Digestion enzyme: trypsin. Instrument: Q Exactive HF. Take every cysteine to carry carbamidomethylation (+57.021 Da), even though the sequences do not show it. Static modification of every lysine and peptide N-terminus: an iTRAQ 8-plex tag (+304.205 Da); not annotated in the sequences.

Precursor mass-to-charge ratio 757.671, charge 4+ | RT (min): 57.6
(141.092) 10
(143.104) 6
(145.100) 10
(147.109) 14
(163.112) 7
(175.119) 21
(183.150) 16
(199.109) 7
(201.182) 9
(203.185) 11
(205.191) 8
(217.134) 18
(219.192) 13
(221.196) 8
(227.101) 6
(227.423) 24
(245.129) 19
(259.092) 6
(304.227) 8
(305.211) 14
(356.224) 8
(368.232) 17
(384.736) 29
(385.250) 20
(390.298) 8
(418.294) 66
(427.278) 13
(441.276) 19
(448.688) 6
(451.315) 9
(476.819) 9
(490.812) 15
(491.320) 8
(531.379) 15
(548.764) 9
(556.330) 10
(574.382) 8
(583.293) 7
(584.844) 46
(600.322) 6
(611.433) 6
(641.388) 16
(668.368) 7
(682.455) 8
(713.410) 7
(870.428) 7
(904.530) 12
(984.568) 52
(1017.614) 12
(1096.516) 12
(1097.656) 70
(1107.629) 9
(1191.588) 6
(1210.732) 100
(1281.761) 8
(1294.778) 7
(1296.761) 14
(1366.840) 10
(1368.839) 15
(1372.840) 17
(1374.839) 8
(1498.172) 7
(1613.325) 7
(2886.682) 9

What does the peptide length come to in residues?
23 residues long.

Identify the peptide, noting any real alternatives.
AVVHGIVMGIPVPFPIPESDGCK
Reliability: confident, 99%

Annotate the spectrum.
305.211: cleaved tag; 356.224: b4^2; 384.736: b5^2; 441.276: b6^2; 451.315: y1; 490.812: b7^2; 548.764: y7^2; 556.330: b8^2; 574.382: b3; 584.844: b9^2; 641.388: b10^2; 668.368: y3; 870.428: y5; 1096.516: y7; 1191.588: y8-H2O; 1281.761: b10

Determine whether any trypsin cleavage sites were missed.
None were missed.

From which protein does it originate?
NPC intracellular cholesterol transporter 2 (NPC2, A0A452F982), residues 72 to 94.